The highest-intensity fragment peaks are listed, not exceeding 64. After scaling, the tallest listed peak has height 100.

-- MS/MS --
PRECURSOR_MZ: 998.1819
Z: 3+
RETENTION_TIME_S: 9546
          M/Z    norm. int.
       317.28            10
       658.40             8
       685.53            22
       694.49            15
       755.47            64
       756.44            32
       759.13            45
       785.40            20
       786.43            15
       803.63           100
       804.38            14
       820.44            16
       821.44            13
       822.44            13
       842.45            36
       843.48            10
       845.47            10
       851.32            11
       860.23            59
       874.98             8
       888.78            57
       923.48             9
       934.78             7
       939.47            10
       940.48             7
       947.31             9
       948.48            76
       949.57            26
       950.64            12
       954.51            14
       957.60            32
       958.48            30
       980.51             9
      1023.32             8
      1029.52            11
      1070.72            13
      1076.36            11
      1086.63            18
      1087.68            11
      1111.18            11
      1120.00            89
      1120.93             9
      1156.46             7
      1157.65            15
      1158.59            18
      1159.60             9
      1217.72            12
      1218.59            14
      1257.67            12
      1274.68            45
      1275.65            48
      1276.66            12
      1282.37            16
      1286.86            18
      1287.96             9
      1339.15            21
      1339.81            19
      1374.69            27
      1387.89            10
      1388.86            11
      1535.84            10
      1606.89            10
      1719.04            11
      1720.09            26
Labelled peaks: {"317.28": "y3", "658.40": "y6", "694.49": "y13²⁺", "755.47": "y7", "756.44": "y7 13C", "785.40": "b5", "803.63": "y15²⁺ or b12²⁺", "842.45": "y8", "843.48": "y8 13C", "860.23": "b13²⁺", "888.78": "b14²⁺", "939.47": "y9-H2O", "948.48": "b6", "949.57": "b6 13C", "957.60": "y9", "1023.32": "y19²⁺", "1076.36": "b17²⁺", "1086.63": "y10", "1087.68": "y10 13C", "1120.00": "b18²⁺", "1158.59": "b8", "1159.60": "b8 13C", "1217.72": "y11", "1218.59": "y22²⁺", "1274.68": "y12", "1282.37": "y23²⁺ or b21²⁺", "1286.86": "b9", "1287.96": "b9 13C", "1339.15": "b22²⁺", "1374.69": "b23²⁺", "1387.89": "b10 or y13", "1719.04": "b13"}
Sequences that fit:
- (tmt)-EAQVQYPLQTFAIGMEDSPDLLAAR	confident
PTMs: a TMT 6/10/11-plex tag on the N-terminus; Chemical formula: C130[13C]4H211N32[15N]O42S; Precursor mass error: +0.8 ppm; Matched intensity: 65%; Backbone bonds with an ion: 15 of 24; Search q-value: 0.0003; Protein: Asparagine synthetase [glutamine-hydrolyzing] (ASNS, P08243); Position in protein: 276-300; Species: Homo sapiens; Neutral mass: 2991.524 Da

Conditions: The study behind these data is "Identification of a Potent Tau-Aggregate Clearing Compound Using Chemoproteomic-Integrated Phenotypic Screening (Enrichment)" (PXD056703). The sample is from Homo sapiens. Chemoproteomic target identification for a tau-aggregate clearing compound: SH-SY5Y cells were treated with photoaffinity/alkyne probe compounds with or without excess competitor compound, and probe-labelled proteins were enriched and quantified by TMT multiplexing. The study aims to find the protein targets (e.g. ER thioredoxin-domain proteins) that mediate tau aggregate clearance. Conditions of this sample: strain: SH-SY5Y; material: cell lysate; extract: streptavidin enrichment of probe-labelled proteins. The protein sample was treated with trypsin for digestion. Tandem mass spectra were obtained on Orbitrap Fusion Lumos by means of CID fragmentation. Fragment tolerance: 0.5 m/z.